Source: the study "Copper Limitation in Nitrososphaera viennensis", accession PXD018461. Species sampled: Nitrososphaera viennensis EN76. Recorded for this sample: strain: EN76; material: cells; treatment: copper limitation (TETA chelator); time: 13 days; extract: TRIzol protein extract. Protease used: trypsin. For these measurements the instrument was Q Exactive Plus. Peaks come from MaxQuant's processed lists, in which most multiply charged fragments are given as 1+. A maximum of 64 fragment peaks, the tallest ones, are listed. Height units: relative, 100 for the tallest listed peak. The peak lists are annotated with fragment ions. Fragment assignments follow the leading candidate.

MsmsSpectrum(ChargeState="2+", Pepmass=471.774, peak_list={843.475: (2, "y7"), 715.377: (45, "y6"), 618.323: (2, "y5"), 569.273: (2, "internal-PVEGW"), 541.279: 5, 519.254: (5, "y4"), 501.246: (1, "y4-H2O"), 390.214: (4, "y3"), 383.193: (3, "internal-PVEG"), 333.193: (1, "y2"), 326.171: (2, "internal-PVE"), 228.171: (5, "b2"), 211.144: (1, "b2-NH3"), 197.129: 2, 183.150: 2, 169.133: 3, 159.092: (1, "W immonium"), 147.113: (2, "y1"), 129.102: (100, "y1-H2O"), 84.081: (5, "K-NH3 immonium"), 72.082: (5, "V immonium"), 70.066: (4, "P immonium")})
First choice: VKPVEGWK (almost certain, 99%)
Share of listed intensity explained: 94%
Cleavages seen: 7 of 7
Protein: 4Fe-4S ferredoxin iron-sulfur binding domain protein (NVIE_020610, A0A060HLF0)
Measured neutral mass: 941.533 Da